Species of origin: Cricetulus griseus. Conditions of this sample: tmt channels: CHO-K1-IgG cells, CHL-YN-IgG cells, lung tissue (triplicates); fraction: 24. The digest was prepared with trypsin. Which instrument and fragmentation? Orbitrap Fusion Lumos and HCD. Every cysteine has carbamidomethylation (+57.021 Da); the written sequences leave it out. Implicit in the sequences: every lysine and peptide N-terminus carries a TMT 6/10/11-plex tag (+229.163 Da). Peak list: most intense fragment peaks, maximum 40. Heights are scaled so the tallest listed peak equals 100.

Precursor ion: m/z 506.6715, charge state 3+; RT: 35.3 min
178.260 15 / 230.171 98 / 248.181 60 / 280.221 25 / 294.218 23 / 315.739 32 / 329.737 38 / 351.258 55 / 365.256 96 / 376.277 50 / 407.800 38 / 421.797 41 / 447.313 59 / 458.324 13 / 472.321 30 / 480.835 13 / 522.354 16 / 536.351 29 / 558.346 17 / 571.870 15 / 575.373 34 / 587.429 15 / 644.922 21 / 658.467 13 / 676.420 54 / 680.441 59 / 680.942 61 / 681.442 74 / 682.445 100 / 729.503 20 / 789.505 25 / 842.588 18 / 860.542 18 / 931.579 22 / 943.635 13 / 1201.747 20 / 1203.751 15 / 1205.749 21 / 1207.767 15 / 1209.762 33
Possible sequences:
  KAALTQAK (prob. 99%)
Calculated mass: 1516.9909 Da | Precursor mass error: +1.1 ppm | Intensity explained: 51% | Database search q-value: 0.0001 | Neutral mass: 1516.993 Da
Ions assigned: 230.171 cleaved tag | 294.218 b1^2+ | 329.737 b2^2+ | 365.256 b3^2+ | 376.277 y1 | 421.797 b4^2+ | 447.313 y2 | 472.321 b5^2+ | 536.351 b6^2+ | 558.346 y3-NH3 | 571.870 b7^2+ | 575.373 y3 | 587.429 b1 | 658.467 b2 | 676.420 y4 | 729.503 b3 | 789.505 y5 | 842.588 b4 | 860.542 y6 | 931.579 y7 | 943.635 b5